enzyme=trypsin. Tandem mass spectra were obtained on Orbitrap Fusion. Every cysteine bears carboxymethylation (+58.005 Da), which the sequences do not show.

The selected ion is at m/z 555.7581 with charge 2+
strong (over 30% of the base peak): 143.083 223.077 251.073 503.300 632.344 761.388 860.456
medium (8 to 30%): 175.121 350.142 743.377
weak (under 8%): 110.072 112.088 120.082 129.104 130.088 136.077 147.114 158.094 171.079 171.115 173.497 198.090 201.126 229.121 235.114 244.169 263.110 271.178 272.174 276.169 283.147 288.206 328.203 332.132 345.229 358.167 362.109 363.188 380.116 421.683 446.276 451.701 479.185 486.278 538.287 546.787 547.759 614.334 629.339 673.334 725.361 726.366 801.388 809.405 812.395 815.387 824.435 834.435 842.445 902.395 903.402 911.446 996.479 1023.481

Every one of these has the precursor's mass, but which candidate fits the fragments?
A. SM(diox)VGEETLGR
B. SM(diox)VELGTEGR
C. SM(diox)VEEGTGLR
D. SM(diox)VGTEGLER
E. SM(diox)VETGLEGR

C, i.e. SM(diox)VEEGTGLR. Ion types: b and y; matched: 8 for A, 8 for B, 12 for C, 6 for D and 8 for E.

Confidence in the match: 90%
Peak labels: 112.09 (Imm-R-NH3) | 158.09 (y1-NH3) | 171.12 (internal-GL) | 175.12 (y1) | 201.13 (internal-VE-CO) | 223.08 (a2) | 229.12 (internal-VE) | 235.11 (internal-M(diox)V-CO) | 251.07 (b2) | 263.11 (internal-M(diox)V) | 271.18 (y2-NH3) | 288.21 (y2) | 328.20 (y3-NH3) | 332.13 (b3-H2O) | 345.23 (y3) | 350.14 (b3) | 358.17 (internal-VEE) | 446.28 (y4) | 479.19 (b4) | 486.28 (y5-NH3) | 503.30 (y5) | 614.33 (y6-H2O) | 632.34 (y6) | 743.38 (y7-H2O) | 761.39 (y7) | 842.45 (y8-H2O) | 860.46 (y8) | 1023.48 (y9)